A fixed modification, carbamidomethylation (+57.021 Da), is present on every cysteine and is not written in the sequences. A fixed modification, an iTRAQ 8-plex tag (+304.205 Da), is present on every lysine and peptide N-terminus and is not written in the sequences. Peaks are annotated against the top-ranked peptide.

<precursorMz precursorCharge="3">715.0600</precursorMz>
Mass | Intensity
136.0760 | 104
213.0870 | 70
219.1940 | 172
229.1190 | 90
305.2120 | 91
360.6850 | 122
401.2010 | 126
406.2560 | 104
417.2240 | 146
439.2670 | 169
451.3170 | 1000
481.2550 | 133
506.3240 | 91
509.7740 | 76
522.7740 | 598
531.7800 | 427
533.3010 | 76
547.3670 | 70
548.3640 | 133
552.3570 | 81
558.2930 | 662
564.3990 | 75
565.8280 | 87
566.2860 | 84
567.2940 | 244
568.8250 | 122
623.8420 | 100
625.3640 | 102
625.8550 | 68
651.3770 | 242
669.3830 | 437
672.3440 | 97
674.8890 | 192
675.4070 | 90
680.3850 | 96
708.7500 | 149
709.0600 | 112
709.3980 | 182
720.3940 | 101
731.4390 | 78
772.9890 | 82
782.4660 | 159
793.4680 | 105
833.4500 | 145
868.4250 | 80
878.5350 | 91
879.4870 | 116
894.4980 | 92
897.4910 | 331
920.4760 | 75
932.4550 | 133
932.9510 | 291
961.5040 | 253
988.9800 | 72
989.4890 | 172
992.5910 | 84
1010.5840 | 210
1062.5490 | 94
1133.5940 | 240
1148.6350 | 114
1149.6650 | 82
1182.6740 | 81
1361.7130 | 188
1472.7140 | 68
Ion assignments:
* 451.3170 = y1 +K
* 669.3830 = y2 +W(+31.99)
* 782.4660 = y3 +L
* 897.4910 = y4 +D
* 1010.5840 = y5 +L
* 1182.6740 = y7 +TA
* 406.2560 = b1 +T
* 566.2860 = b2 +C
* 833.4500 = b5 +GPL
* 961.5040 = b6 +Q
* 1062.5490 = b7 +T
* 1133.5940 = b8 +A
* 1361.7130 = b10 +LD
* 651.3770 = y2-H2O
* 879.4870 = y4-H2O
* 992.5910 = y5-H2O
* 709.0600 = parent-H2O³⁺
* 709.3980 = parent-NH3³⁺
* 401.2010 = internal-TALD
* 305.2120 = cleaved tag
Top candidate: TCGPLQTALDLW(+31.99)K
Certainty: fairly confident
Calculated monoisotopic mass: 2142.1604 Da
Precursor error: -1.1 ppm
Bonds covered: 10 of 12
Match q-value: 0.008
Protein match: Ribulose bisphosphate carboxylase large chain (rbcL, Q9TK52)
Residues: 456-468
Organism: Phaeodactylum tricornutum
Precursor neutral mass: 2142.158 Da
Stretches of unproven order: G3-L5

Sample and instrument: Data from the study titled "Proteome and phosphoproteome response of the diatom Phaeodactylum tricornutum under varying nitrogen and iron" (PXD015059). The sample analysed here came from Phaeodactylum tricornutum. The sample: material: cells. Proteolysis was carried out with trypsin. Measurements were performed with LTQ Orbitrap Velos as the instrument.